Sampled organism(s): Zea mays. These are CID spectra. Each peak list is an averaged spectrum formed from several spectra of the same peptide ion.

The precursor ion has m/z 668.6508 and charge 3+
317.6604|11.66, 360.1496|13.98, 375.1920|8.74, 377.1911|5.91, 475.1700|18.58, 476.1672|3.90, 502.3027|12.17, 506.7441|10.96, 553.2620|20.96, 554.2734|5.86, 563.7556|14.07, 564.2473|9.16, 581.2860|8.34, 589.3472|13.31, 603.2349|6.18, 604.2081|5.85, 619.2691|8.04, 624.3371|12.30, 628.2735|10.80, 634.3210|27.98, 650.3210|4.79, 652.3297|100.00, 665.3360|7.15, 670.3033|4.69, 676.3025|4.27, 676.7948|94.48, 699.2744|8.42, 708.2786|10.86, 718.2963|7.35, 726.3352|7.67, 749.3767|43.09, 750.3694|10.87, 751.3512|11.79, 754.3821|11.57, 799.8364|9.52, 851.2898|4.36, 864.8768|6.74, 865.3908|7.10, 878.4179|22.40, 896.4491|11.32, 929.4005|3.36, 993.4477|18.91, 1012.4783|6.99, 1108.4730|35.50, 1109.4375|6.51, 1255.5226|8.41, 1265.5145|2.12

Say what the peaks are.
317.6604 = b6-H2O²⁺, 360.1496 = PFD internal, 375.1920 = b7²⁺, 377.1911 = b3-H2O, 475.1700 = PFDD internal, 476.1672 = PFDD internal+i, 502.3027 = y4, 553.2620 = b5, 554.2734 = b5+i, 563.7556 = b10²⁺, 564.2473 = b10²⁺+i, 589.3472 = y5, 604.2081 = PFDDQ(deam) internal, 619.2691 = b11-H2O²⁺, 624.3371 = a6, 628.2735 = b11²⁺, 634.3210 = b6-H2O, 652.3297 = b6, 676.7948 = y11²⁺, 699.2744 = b12-H2O²⁺, 708.2786 = b12²⁺, 726.3352 = y12²⁺, 749.3767 = b7, 750.3694 = b7+i, 799.8364 = b14-NH3²⁺, 864.8768 = b15²⁺, 865.3908 = y15-NH3²⁺, 878.4179 = y7, 896.4491 = b8, 929.4005 = b16²⁺, 993.4477 = y8, 1108.4730 = y9, 1255.5226 = b11

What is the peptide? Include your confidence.
KEHASVPFDDQ(deam)C(cam)SILEK
ID confidence: high

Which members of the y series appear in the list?
y4, y5, y7, y8, y9, y11 and y12.